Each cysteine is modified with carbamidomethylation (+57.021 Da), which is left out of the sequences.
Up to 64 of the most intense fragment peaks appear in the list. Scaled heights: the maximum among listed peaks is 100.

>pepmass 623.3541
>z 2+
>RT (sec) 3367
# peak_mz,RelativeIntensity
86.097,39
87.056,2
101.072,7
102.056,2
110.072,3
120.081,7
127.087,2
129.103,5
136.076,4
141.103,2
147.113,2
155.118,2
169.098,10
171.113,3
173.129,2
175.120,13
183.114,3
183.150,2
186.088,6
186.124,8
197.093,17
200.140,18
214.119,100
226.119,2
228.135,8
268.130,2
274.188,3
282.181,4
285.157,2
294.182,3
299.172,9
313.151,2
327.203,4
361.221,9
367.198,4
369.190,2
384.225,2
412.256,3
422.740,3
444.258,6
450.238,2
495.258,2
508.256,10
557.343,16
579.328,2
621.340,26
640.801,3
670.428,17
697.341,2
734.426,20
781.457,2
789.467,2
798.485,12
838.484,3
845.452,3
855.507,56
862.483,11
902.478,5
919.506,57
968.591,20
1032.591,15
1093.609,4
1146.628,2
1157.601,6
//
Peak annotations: 214.119 [b2]; 919.506 [y8]; 855.507 [y8-CH4SO]; 86.097 [imm. L/I]; 621.340 [y5]; 968.591 [y9-CH4SO]; 734.426 [y6]; 200.140 [internal NI-CO]; 197.093 [b2-NH3]; 670.428 [y6-CH4SO]; 557.343 [y5-CH4SO]; 1032.591 [y9]; 175.120 [y1]; 798.485 [y7-CH4SO]; 862.483 [y7]; 508.256 [y4]; 361.221 [y3]; 299.172 [internal IGQ]; 228.135 [internal NI]; 186.124 [a2]; 101.072 [imm. Q]; 186.088 [internal GQ]; 444.258 [y4-CH4SO]; 902.478 [y8-NH3]; 327.203 [b3]; 367.198 [b4-NH3]; 422.740 [y7-H2O 2+]; 274.188 [y2]; 171.113 [internal IG]; 845.452 [y7-NH3]; 412.256 [internal IGQI]; 495.258 [b5-NH3]; 87.056 [imm. N]; 384.225 [b4]; 285.157 [internal NIG]; 1146.628 [y10]
ID: VNIGQILM[+15.9949]SVR
Match probability: 99%
Formula: C53H96N16O16S
Intensity explained: 86%
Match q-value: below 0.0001
From protein: Uncharacterized protein (FUG_LOCUS35048, A0A2H3FK89)
Measured neutral mass: 1244.694 Da
Residues whose order the peaks leave open: none

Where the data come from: Sample: Fusarium graminearum. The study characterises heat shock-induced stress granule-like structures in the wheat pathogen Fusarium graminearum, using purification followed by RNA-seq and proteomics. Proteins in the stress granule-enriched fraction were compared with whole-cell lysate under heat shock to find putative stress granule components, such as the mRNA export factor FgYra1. Sample details: extract: stress granule-enriched fraction. The protease here was trypsin. Acquisition instrument: Q Exactive.